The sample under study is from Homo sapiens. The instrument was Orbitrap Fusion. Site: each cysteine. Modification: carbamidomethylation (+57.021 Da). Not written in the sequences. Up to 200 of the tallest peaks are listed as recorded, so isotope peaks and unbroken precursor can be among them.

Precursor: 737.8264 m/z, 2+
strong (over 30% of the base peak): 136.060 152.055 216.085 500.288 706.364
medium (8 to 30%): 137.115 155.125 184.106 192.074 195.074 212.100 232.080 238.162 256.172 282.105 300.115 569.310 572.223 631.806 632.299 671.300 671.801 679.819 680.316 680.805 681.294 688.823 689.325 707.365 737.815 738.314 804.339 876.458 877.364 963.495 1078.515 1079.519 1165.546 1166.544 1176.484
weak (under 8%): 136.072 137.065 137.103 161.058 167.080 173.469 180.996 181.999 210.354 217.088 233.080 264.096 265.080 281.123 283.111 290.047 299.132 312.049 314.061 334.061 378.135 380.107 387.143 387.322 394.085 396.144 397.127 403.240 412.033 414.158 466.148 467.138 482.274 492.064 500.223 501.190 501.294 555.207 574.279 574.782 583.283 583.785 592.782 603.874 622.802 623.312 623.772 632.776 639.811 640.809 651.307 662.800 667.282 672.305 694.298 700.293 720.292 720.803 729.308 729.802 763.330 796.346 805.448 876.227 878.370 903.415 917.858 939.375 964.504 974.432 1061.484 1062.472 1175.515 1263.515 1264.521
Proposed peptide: NPSDSAVHS(+79.97)PFTK(+8.01)
Confidence: 99%
Other possibilities: none
Mods: phosphorylation on S9 and a heavy SILAC label on K13 | Formula: C54[13C]6H92N15[15N]2O24P | Calculated monoisotopic mass: 1473.6381 Da | Protein: Ubiquitin-associated protein 2-like (UBAP2L, Q14157) | Protein's organism: Homo sapiens | Measured neutral mass: 1473.638 Da
Peak annotations: 137.115 [y1-H2O], 155.125 [y1], 184.106 [a2], 195.074 [b2-NH3], 212.100 [b2], 238.162 [y2-H2O], 256.172 [y2], 281.123 [b3-H2O], 282.105 [b3-NH3], 283.111 [b3-NH3 M+1], 299.132 [b3], 300.115 [internal-PSD], 387.143 [internal-PSDS], 396.144 [b4-H2O], 397.127 [b4-NH3], 403.240 [y3], 414.158 [b4], 482.274 [y4-H2O], 500.288 [y4], 501.190 [b5], 501.294 [y4 M+1], 555.207 [b6-NH3], 569.310 [y5-H3PO4], 572.223 [b6], 583.283 [y11-H3PO4^2], 583.785 [y11-H3PO4^2 M+1], 623.772 [y11-NH3^2], 631.806 [y12-H3PO4^2], 632.299 [y12-H3PO4^2 M+1], 667.282 [y5], 671.300 [b7], 671.801 [y12-H2O^2], 672.305 [y12-H2O^2 M+1], 680.805 [y12^2], 688.823 [precursor-H3PO4^2], 689.325 [precursor-H3PO4^2 M+1], 706.364 [y6-H3PO4], 707.365 [y6-H3PO4 M+1], 729.308 [precursor-NH3^2], 729.802 [precursor-NH3^2 M+1], 737.815 [precursor^2], 738.314 [precursor^2 M+1], 804.339 [y6], 805.448 [y7-H3PO4], 876.458 [y8-H3PO4], 877.364 [b9-H3PO4], 878.370 [b9-H3PO4 M+1], 903.415 [y7], 963.495 [y9-H3PO4], 964.504 [y9-H3PO4 M+1], 974.432 [y8], 1061.484 [y9], 1062.472 [y9 M+1], 1078.515 [y10-H3PO4], 1079.519 [y10-H3PO4 M+1], 1165.546 [y11-H3PO4], 1166.544 [y11-H3PO4 M+1], 1176.484 [y10], 1263.515 [y11], 1264.521 [y11 M+1]